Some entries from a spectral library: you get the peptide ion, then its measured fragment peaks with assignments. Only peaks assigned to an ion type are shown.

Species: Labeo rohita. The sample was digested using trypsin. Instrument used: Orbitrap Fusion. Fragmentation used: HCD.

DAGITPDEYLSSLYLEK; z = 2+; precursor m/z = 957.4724
129.10;15.8 y1-18
130.08;5.6 y1-17
136.07;12.6 imm Y
143.12;16.7 internal GI-28
147.11;9.8 y1
159.08;12.0 a2
171.11;10.7 internal GI
187.07;21.4 b2
201.12;9.5 internal LS
213.09;11.3 internal PD
215.14;13.0 internal IT
242.15;10.5 internal AGI
244.09;79.0 b3
254.15;8.1 internal GIT-18
272.16;23.1 internal GIT
329.18;41.5 a4
342.13;15.2 internal PDE
357.17;27.3 b4
389.24;15.2 y3
430.22;9.1 a5
440.21;13.4 b5-18
458.22;35.7 b5
505.19;9.1 internal PDEY
552.30;12.1 y4
665.38;12.4 y5
728.87;19.0 y12^2
752.41;19.6 y6
779.38;25.6 y13^2
839.44;29.6 y7
952.52;13.2 y8
1115.59;22.6 y9
1244.62;13.6 y10
1456.70;100.0 y12
1557.76;32.9 y13
Posterior probability: 0.99

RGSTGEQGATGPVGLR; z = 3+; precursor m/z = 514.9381
101.07;13.0 imm Q
102.05;12.8 imm E
127.09;7.7 internal GP-28
129.06;12.2 internal GA
131.08;5.7 internal TG-28
155.08;9.6 internal GP
158.09;7.1 y1-17
159.08;6.2 internal TG
175.12;18.7 y1
186.09;6.9 internal QG
187.07;13.4 internal GE
254.15;5.5 internal GPV
271.17;44.4 y5^2
294.64;15.8 b6^2
299.69;7.1 y6^2
345.22;37.2 y3
349.66;5.5 b7-18^2
358.67;11.1 b7^2
378.17;6.7 b8-18^2
387.18;40.4 b8^2
402.21;22.1 b4
444.29;19.0 y4
459.23;41.7 b5
469.26;5.5 y10-18^2
473.22;5.5 b10^2
541.34;79.6 y5
560.28;22.7 a6
588.27;97.2 b6
598.36;91.5 y6
688.33;9.3 a7
699.41;100.0 y7
716.33;31.2 b7
745.36;10.1 a8
752.43;6.8 y8-18
770.44;13.0 y8
773.35;64.1 b8
809.46;15.2 y9-18
816.39;15.5 a9
827.47;45.0 y9
844.39;29.5 b9
Posterior probability: 0.99

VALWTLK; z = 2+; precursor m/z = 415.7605
129.10;34.9 y1-18
130.09;12.2 y1-17
143.12;100.0 a2
147.11;39.5 y1
159.09;24.2 imm W
171.11;54.6 b2
187.14;9.6 internal TL-28
197.13;10.6 internal TL-18
215.14;6.9 internal TL
256.20;8.4 a3
260.20;37.0 y2
270.12;11.5 internal WT-18
272.17;6.6 internal LW-28
288.13;7.1 internal WT
300.17;16.7 internal LW
361.24;52.5 y3
371.21;10.0 internal ALW
383.21;22.4 internal LWT-18
401.22;21.4 internal LWT
472.25;16.0 internal ALWT
547.32;52.7 y4
642.39;9.7 y5-18
660.40;50.4 y5
731.44;78.9 y6
Posterior probability: 0.99